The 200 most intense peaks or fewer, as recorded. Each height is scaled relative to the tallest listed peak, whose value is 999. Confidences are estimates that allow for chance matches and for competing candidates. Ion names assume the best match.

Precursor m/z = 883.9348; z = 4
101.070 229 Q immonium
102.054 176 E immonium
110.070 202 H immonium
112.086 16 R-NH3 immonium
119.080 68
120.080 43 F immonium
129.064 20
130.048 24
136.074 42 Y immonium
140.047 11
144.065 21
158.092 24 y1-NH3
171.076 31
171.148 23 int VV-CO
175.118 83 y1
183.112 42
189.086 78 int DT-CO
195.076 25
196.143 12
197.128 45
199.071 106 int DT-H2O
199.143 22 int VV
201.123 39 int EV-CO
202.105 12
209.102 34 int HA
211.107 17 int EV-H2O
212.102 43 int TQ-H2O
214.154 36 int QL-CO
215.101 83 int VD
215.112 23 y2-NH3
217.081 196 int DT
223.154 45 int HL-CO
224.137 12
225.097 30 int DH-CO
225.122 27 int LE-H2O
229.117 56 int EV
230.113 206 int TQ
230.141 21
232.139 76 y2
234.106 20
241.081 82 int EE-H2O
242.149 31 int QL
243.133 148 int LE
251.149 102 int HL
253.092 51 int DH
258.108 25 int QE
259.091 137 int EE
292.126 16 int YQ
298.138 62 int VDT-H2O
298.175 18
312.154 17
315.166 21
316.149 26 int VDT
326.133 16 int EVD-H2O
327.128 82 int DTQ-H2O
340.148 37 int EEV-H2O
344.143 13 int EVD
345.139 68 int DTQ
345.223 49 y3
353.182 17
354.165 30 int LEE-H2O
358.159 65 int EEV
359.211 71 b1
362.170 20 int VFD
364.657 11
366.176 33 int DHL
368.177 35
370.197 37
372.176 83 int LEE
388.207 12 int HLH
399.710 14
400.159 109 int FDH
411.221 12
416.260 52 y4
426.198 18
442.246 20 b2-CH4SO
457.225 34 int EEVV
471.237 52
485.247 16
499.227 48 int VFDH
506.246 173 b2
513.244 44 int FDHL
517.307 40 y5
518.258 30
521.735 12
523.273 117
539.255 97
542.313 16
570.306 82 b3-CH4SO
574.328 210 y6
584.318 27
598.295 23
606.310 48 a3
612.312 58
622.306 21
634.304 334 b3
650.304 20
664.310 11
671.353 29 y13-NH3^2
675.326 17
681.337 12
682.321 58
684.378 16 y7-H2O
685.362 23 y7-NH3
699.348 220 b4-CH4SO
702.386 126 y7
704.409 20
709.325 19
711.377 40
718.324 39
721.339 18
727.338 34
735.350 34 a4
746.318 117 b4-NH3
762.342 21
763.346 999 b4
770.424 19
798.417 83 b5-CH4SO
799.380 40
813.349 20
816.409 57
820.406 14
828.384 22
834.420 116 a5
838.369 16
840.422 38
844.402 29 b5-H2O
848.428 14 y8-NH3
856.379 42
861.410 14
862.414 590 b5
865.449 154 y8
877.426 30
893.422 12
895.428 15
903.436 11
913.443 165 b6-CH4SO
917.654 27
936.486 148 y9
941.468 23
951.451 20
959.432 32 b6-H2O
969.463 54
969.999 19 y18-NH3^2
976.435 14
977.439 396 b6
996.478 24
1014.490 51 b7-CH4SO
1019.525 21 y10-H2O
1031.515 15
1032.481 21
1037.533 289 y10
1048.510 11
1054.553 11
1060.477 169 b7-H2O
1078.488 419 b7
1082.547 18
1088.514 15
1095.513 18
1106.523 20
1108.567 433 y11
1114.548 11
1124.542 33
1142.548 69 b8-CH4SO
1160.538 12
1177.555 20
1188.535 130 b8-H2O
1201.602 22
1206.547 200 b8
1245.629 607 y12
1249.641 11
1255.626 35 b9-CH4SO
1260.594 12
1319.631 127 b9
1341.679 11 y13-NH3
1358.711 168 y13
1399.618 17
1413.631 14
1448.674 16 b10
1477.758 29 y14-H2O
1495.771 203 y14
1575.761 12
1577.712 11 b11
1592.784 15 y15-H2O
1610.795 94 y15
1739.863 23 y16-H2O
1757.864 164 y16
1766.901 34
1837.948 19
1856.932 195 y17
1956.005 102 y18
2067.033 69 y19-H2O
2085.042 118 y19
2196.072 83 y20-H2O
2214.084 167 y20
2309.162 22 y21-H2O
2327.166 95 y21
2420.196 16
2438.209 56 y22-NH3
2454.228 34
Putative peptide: [TMT6plex]-EM[Oxidation]QEVDTQLEEVVFDHLHATAYQGTALGR
Match confidence: 99%
Modified residues: a TMT 6/10/11-plex tag on the N-terminus and oxidation on M2; Elemental formula: C150[13C]4H239N40[15N]O52S; Theoretical neutral mass: 3531.7143 Da; Error: -1.2 ppm; Share of listed intensity explained: 84%; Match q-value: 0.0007; Source protein: Mitochondrial-processing peptidase subunit beta (NEMVEDRAFT_v1g168160, A7S9Y6); Location: 178-206; Taxon: Nematostella vectensis; Observed mass: 3531.710 Da; Order taken from the database: none

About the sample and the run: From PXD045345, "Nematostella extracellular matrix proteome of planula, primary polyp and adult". Biological source: Nematostella vectensis. The sample: material: decellularized mesoglea (extracellular matrix). Proteolytic enzyme: trypsin. Instrument: Q Exactive.